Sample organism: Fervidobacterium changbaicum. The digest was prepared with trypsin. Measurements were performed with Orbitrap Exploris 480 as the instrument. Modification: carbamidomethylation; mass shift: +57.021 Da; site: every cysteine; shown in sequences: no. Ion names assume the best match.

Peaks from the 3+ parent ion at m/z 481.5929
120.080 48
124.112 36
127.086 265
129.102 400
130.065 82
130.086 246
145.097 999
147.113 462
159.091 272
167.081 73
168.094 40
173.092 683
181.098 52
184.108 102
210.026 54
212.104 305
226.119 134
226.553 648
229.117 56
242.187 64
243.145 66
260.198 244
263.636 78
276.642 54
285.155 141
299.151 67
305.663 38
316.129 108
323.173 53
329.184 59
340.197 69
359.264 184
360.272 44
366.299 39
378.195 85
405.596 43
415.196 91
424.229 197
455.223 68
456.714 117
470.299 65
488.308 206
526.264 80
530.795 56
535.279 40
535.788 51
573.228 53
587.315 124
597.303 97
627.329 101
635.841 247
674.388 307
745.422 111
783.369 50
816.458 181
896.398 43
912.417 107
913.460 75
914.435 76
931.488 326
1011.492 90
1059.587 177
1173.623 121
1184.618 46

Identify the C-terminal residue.
It is lysine (K).

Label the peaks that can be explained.
129.102 is y(1)-H2O; 130.086 is y(1)-NH3; 145.097 is a(2); 147.113 is y(1); 159.091 is imm(W); 173.092 is b(2); 184.108 is internal PN-CO; 212.104 is internal PN; 229.117 is internal EV; 242.187 is y(2)-H2O; 243.145 is internal NK; 260.198 is y(2); 316.129 is internal WE; 329.184 is y(5)-NH3²⁺; 340.197 is internal PNK; 359.264 is y(3); 415.196 is internal WEV; 424.229 is y(11)³⁺; 455.223 is internal PNKD; 470.299 is y(4)-H2O; 488.308 is y(4); 526.264 is internal PNKDA; 587.315 is y(10)²⁺; 597.303 is internal PNKDAA; 627.329 is y(11)-NH3²⁺; 635.841 is y(11)²⁺; 674.388 is y(5); 745.422 is y(6); 816.458 is y(7); 931.488 is y(8); 1059.587 is y(9); 1173.623 is y(10)

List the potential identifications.
ATPNKDAAWEVLK, 0.99